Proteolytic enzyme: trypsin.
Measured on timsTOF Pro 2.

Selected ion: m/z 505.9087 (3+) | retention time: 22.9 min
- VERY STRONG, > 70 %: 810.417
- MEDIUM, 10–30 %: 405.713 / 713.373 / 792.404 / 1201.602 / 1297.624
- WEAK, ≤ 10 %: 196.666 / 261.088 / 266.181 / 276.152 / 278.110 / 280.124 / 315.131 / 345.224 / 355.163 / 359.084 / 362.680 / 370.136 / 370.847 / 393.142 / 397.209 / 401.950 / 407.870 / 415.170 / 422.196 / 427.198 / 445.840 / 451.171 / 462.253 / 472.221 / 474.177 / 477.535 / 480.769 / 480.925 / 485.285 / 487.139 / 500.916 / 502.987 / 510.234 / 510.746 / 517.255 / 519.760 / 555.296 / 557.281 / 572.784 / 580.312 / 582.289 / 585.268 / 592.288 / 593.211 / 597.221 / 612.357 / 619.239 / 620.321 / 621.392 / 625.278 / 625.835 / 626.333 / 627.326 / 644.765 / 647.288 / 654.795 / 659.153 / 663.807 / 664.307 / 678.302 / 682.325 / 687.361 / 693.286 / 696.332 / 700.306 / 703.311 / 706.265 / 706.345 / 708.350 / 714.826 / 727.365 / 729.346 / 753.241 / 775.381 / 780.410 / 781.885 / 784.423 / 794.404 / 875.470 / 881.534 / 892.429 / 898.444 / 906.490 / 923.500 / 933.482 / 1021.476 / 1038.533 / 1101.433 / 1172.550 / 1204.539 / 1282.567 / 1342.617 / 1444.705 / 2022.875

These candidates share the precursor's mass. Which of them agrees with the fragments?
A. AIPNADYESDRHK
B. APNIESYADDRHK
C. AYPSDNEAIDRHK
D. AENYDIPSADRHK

D, namely AENYDIPSADRHK. Matched b and y ions: 3 for A, 2 for B, 2 for C and 13 for D.

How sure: 99%
Matched peaks:
| m/z | ion |
|---|---|
| 555.30 | y4 |
| 626.33 | y5 |
| 713.37 | y6 |
| 810.42 | y7 |
| 405.71 | y7 2+ |
| 923.50 | y8 |
| 462.25 | y8 2+ |
| 1038.53 | y9 |
| 519.76 | y9 2+ |
| 1201.60 | y10 |
| 1444.71 | y12 |
| 315.13 | b3 |
| 593.21 | b5 |
| 696.33 | y6-NH3 |
| 792.40 | y7-H2O |
| 397.21 | y7-NH3 2+ |
| 906.49 | y8-NH3 |
| 592.29 | y10-H2O 2+ |
| 1297.62 | y11-H2O |
| 278.11 | internal-NY |